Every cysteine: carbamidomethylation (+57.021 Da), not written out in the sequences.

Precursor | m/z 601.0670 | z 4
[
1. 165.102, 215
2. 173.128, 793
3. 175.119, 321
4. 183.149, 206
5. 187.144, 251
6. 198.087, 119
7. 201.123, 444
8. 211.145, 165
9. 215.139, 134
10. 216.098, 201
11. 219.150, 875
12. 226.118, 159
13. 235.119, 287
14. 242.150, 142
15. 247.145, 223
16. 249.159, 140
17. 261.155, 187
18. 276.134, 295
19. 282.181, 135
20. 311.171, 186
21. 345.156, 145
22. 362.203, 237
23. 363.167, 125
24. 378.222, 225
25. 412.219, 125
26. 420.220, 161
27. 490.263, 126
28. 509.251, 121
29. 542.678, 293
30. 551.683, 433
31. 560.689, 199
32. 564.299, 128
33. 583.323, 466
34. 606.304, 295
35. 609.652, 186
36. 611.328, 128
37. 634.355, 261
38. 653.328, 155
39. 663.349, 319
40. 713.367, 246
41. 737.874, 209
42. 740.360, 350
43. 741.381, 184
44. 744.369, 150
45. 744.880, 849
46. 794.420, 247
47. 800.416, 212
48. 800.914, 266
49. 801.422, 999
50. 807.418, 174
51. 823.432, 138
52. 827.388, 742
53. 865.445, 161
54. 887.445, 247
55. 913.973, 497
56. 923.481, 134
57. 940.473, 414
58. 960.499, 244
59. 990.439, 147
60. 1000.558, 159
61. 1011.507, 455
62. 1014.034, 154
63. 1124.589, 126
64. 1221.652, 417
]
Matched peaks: 219.150 is a2, 247.145 is b2, 261.155 is y2, 282.181 is int PLA, 345.156 is int FQS-18, 362.203 is y3, 363.167 is int FQS, 490.263 is y4, 606.304 is int PHENK, 609.652 is y16^3+, 611.328 is y11^2+, 653.328 is y5, 740.360 is y6, 827.388 is y7, 865.445 is y15^2+, 913.973 is y16^2+, 940.473 is y8, 1011.507 is y9, 1014.034 is y18^2+, 1124.589 is y10, 1221.652 is y11
Suggested sequence: VFQSLPHENKPLALSSYQTNK
Match confidence: confident, 99%
Mods: none | Elemental formula: C108H169N29O33 | Calculated monoisotopic mass: 2400.2438 Da | Precursor error: -2.0 ppm | Cleavages seen: 14 of 20 | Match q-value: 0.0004 | Neutral mass: 2400.239 Da | Order not fixed by the main ion series: V1-F2, S4-L5, H7-K10, N20-K21

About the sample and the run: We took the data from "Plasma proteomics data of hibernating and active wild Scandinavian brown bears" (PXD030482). Sample from Ursus arctos arctos. Sample details: material: blood plasma (EDTA); extract: 50K MWCO filter permeate. Protein digestion was performed with trypsin. The peptide ions were fragmented by HCD; the mass spectrometer was Q Exactive HF.